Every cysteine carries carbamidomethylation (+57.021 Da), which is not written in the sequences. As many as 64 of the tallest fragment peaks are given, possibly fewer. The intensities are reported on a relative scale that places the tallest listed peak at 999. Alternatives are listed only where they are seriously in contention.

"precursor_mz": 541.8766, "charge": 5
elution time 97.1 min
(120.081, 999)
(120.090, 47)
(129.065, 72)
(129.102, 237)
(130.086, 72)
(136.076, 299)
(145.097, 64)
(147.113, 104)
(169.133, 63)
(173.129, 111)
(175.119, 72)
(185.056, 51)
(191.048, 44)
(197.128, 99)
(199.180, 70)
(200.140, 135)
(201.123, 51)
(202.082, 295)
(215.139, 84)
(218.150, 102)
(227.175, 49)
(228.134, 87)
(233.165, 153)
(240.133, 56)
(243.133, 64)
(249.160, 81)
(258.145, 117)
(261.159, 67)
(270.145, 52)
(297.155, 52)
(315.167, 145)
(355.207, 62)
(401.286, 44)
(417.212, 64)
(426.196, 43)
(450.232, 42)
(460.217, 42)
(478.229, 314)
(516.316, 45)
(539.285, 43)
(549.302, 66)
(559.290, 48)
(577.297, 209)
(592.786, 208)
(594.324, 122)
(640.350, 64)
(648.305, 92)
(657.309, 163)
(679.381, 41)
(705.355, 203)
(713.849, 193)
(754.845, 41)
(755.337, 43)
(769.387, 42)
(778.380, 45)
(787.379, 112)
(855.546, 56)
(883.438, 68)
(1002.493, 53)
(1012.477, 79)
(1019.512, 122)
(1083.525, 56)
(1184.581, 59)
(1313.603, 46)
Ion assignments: 120.081 = Imm-F; 478.229 = b4; 136.076 = Imm-Y; 202.082 = internal-SN; 129.102 = y1-H2O; 577.297 = b5; 592.786 = y10^2; 705.355 = b6; 713.849 = y12^2; 657.309 = y11^2; 233.165 = internal-IF-CO; 315.167 = b3; 200.140 = y2-H2O; 1019.512 = b9; 258.145 = b2; 787.379 = y13^2; 147.113 = y1; 218.150 = y2; 648.305 = y11-H2O^2; 228.134 = internal-VQ; 215.139 = internal-LE-CO; 1012.477 = y8; 130.086 = y1-NH3; 883.438 = y7; 261.159 = internal-IF; 549.302 = a5; 243.133 = internal-LE; 640.350 = y5; 355.207 = y3; 1083.525 = y9; 240.133 = b2-H2O; 1002.493 = b9-NH3; 297.155 = b3-H2O; 201.123 = y2-NH3; 559.290 = b5-H2O; 1313.603 = y11; 778.380 = y13-H2O^2; 460.217 = b4-H2O; 450.232 = a4; 769.387 = y6
Top candidate: KEGYVQISNIFLETAENEREHAK (prob. 0.99)
Modified residues: none
Theoretical neutral mass: 2704.3457 Da
Order taken from the database: K1-E2, I7-N9, R19-E20

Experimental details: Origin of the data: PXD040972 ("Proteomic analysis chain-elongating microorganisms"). Recorded for this sample: organism: Clostridium kluyveri-dominated enrichment culture; material: cell pellet; medium: mineral medium. Protease for the digest: trypsin. The fragmentation method was HCD, and the measurements were made on Q Exactive.